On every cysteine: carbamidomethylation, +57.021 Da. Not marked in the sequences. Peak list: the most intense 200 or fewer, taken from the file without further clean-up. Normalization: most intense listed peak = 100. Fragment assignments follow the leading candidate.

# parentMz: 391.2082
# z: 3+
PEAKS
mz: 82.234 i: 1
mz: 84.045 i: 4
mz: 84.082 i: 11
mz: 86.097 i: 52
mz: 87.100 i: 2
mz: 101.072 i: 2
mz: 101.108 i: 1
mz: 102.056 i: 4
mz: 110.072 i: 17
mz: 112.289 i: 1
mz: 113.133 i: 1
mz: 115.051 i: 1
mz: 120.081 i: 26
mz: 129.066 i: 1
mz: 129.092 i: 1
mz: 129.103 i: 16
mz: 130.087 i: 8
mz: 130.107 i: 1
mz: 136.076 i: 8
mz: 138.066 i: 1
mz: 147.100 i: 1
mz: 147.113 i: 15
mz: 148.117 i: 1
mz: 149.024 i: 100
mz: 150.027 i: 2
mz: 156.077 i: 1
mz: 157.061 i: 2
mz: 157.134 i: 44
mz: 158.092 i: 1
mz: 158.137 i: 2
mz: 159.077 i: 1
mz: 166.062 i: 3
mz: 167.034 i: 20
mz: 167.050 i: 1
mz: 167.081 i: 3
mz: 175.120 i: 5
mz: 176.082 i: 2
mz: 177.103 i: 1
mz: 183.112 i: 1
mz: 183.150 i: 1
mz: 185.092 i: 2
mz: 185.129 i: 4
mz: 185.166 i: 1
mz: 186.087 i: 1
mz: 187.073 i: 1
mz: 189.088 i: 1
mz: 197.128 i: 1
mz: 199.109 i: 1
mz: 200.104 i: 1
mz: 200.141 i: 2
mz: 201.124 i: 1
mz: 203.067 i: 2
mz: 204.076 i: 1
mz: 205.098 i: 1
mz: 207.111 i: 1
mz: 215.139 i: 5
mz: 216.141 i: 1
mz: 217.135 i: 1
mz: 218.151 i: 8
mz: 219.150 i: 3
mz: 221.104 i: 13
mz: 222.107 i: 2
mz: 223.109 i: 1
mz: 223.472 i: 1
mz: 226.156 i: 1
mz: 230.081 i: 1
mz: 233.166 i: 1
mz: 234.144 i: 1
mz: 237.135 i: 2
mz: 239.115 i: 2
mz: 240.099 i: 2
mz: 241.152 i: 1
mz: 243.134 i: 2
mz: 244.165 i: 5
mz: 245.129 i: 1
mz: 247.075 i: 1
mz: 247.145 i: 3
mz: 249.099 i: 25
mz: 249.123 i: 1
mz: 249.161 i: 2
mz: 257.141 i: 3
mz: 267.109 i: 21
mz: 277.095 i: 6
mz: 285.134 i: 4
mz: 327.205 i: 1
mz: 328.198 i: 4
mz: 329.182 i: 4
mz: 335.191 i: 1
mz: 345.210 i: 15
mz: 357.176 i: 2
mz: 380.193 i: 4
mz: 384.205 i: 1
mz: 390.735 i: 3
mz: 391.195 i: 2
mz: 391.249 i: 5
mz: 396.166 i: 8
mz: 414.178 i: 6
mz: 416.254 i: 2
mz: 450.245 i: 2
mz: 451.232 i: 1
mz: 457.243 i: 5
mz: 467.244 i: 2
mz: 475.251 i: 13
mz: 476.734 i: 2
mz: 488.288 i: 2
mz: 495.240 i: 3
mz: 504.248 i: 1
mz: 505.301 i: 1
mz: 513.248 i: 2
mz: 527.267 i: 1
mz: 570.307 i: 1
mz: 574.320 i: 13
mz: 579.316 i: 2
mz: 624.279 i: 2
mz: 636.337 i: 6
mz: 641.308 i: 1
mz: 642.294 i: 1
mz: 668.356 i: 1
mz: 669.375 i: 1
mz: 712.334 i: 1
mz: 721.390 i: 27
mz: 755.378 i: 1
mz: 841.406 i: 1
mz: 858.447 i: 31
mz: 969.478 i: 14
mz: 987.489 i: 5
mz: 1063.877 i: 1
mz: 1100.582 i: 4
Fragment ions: 147.11 is y1 +K, 218.15 is y2 +A, 475.25 is y4 +EQ, 574.32 is y5 +V, 721.39 is y6 +F, 858.45 is y7 +H, 987.49 is y8 +E, 1100.58 is y9 +I, 185.13 is b2 +AI, 451.23 is b4 +EH, 129.10 is y1-H2O, 130.09 is y1-NH3, 200.14 is y2-H2O, 201.12 is y2-NH3, 328.20 is y3-H2O, 329.18 is y3-NH3, 457.24 is y4-H2O, 969.48 is y8-H2O, 504.25 is b9-H2O^2, 157.13 is a2, 200.10 is QA internal, 215.14 is IE-CO internal, 219.15 is FV-CO internal, 239.12 is EH-CO internal, 243.13 is IE internal, 247.15 is FV internal, 249.10 is EH-H2O internal, 257.14 is HF-CO internal, 267.11 is EH internal, 285.13 is HF internal, 357.18 is VEQ internal, 380.19 is IEH internal, 384.21 is HFV internal, 396.17 is EHF-H2O internal, 414.18 is EHF internal, 513.25 is EHFV internal, 84.05 is imm. E-H2O, 84.08 is imm. K-NH3, 86.10 is imm. L/I, 101.07 is imm. Q, 101.11 is imm. K, 102.06 is imm. E, 110.07 is imm. H, 120.08 is imm. F, 87.10 is imm. L/I+i, 130.11 is y1-H2O+i, 148.12 is y1+i, 158.14 is a2+i, 216.14 is IE-CO internal+i
Best match: AIEHFVEQAK (secure)
Formula: C53H82N14O16
Error: -0.5 ppm
Intensity explained: 62%
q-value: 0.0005
Taxon: Sordaria macrospora
Neutral mass: 1170.603 Da

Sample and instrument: Origin (species): Sordaria macrospora. Sample conditions: material: mycelium; medium: Sordaria Westergaard's medium with 50 nM biotin and 40 mg/L arginine; time: 4 days growth; treatment: biotin boost 10 µM, 30 min; extract: biotin affinity purification (Strep-Tactin). The digest was prepared with trypsin. Data acquired on Q Exactive HF. Fragment peaks have been charge-reduced to 1+ wherever their charge could be determined.